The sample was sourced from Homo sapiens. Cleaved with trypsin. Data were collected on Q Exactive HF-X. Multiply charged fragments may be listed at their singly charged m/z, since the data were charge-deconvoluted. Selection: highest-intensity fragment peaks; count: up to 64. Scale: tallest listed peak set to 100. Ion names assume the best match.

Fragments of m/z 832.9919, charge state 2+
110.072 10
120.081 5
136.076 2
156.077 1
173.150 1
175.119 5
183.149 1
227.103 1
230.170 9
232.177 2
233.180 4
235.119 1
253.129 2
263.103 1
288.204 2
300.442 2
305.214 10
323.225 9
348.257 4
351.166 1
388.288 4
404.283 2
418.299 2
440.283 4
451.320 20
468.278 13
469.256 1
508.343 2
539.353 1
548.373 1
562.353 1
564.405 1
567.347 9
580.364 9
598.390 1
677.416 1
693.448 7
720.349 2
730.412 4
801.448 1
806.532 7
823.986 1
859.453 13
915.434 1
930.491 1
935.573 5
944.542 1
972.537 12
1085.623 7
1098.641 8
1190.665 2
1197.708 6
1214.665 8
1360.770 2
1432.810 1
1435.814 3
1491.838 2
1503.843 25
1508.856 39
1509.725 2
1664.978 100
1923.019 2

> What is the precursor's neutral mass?
Mass (neutral) 1663.969 Da, computed as (m/z − 1.00728) × 2.

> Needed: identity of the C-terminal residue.
K = lysine.

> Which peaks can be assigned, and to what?
451.320 y1 +K(tmtpro); 580.364 y2 +E; 693.448 y3 +L; 806.532 y4 +L; 935.573 y5 +E; 1098.641 y6 +Y; 1197.708 y7 +V; 468.278 b1 +(tmtpro)-Y; 567.347 b2 +V; 730.412 b3 +Y; 859.453 b4 +E; 972.537 b5 +L; 1085.623 b6 +L; 1214.665 b7 +E; 562.353 y2-H2O; 440.283 a1; 539.353 a2; 944.542 a5; 823.986 prec-H2O(2+); 1664.978 prec; 136.076 Imm-Y; 305.214 intact tag

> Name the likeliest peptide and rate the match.
(tmtpro)-YVYELLEK(tmtpro)
Probability correct: 99%